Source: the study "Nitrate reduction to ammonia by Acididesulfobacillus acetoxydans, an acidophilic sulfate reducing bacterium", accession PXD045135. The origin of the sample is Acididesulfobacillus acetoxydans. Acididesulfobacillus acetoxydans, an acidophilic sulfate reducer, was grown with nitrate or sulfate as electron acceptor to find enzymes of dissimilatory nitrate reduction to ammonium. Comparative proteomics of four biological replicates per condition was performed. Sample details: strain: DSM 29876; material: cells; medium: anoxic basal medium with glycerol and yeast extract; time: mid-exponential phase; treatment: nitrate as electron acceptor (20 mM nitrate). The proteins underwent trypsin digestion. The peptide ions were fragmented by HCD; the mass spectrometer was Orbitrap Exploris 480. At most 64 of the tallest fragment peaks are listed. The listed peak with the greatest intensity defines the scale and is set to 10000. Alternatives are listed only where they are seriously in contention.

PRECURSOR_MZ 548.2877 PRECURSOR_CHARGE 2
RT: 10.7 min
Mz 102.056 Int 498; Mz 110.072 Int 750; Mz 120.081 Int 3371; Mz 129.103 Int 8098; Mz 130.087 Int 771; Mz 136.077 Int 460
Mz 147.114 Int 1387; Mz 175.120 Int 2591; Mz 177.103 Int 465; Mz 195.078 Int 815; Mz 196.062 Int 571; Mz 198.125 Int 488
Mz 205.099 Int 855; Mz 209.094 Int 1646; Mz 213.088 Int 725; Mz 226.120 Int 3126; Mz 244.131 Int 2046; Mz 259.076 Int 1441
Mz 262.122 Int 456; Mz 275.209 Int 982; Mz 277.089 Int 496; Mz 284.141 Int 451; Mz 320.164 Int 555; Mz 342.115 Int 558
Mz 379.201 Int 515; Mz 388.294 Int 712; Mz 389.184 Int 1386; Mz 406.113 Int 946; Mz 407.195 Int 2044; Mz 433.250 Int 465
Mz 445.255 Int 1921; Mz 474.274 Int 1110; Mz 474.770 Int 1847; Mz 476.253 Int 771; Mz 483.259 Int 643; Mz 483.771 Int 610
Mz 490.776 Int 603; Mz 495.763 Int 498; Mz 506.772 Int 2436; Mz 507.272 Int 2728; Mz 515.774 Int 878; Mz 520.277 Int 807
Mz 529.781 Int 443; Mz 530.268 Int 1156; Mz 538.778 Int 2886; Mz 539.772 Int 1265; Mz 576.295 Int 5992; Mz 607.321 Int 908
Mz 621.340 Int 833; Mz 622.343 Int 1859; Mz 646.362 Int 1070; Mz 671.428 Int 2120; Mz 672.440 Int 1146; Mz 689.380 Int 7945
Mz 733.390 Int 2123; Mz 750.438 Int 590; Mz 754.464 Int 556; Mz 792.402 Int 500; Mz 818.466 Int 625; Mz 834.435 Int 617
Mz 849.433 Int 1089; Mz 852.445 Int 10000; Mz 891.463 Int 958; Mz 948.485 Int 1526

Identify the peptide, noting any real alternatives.
DKYLMAQAR, 0.99

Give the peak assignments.
ion	m/z
y7	852.445
y6	689.380
y5	576.295
b2-H2O	226.120
y1	175.120
b2	244.131
b3	407.195
y4	445.255
b3-H2O	389.184
precursor-NH3++	539.772
b4	520.277
y8++	490.776
a3	379.201
imm. Y	136.077